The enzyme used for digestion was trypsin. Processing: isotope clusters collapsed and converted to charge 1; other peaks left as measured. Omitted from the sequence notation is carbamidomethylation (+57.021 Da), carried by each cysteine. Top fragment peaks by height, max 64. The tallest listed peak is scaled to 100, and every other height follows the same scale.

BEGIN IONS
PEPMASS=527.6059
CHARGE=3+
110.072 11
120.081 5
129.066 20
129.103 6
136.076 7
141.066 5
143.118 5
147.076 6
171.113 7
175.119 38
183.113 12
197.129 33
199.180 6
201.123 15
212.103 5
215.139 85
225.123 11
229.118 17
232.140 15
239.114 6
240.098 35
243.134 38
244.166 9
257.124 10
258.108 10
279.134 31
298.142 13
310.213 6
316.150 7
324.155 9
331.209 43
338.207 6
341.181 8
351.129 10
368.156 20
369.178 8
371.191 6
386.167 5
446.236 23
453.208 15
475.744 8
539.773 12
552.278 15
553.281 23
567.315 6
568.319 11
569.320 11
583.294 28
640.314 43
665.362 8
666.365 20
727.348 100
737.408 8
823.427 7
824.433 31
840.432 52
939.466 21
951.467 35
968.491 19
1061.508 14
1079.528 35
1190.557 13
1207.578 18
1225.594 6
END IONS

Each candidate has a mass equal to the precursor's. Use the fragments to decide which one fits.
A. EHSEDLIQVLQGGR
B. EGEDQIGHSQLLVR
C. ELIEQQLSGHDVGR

Choice C, ELIEQQLSGHDVGR. Ion types: b and y; matched: 2 for A, 1 for B and 11 for C.

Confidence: 99%
Fragment annotation: {"y1": 175.119, "y2": 232.140, "y3": 331.209, "y4": 446.236, "y5": 583.294, "y6": 640.314, "y7": 727.348, "y8": 840.432, "y9": 968.491, "y11": 1225.594, "b2": 243.134, "y9-NH3": 951.467, "y9-H2O(2+)": 475.744, "y10-NH3": 1079.528, "y10-H2O(2+)": 539.773, "y11-H2O": 1207.578, "b2-H2O": 225.123, "b3-H2O": 338.207, "a2": 215.139, "internal LS-H2O": 183.113, "internal LS": 201.123, "internal EQ-H2O": 240.098, "internal QQ": 257.124, "internal EQ": 258.108, "internal EQQ-H2O": 368.156, "internal IEQ": 371.191, "internal EQQ": 386.167, "imm. H": 110.072}